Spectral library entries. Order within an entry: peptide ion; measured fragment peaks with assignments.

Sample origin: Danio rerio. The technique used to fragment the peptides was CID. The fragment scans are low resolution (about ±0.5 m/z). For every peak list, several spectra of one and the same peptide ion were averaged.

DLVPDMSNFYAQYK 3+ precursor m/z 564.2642
```text
201.00 <13> a(2)+
202.00 <3>
229.00 <11> b(2)+
230.00 <6>
282.20 <2>
283.20 <4>
310.20 <5>
328.20 <28> b(3)+
329.20 <5>
336.80 <5>
410.20 <5>
436.60 <3>
461.20 <2>
467.20 <3>
467.80 <3>
496.20 <3>
497.20 <3>
509.40 <14> y(4)+
510.40 <11>
510.80 <7>
511.20 <5>
516.40 <2>
517.60 <3>
535.60 <3>
541.60 <4>
545.20 <4>
552.20 <2>
552.80 <4>
553.20 <3>
555.40 <2>
556.00 <5>
556.40 <5>
557.00 <11>
557.40 <3>
558.20 <7>
559.00 <5>
591.80 <5>
592.40 <3>
614.60 <3>
665.20 <3>
671.40 <3> b(6)+
672.40 <25> y(5)+
673.40 <9> y(5)+ isotope
673.80 <12>
674.40 <7>
681.40 <21>
682.40 <100> y(11)++
683.20 <47>
684.40 <3>
684.80 <3>
692.20 <3>
693.20 <3>
699.40 <2>
723.80 <4>
731.40 <8>
732.00 <18> y(12)++
732.40 <34>
732.80 <12>
733.80 <3>
757.60 <3>
765.00 <2>
772.80 <2>
819.40 <2> y(6)+
820.40 <3>
```
Confidence: 0.99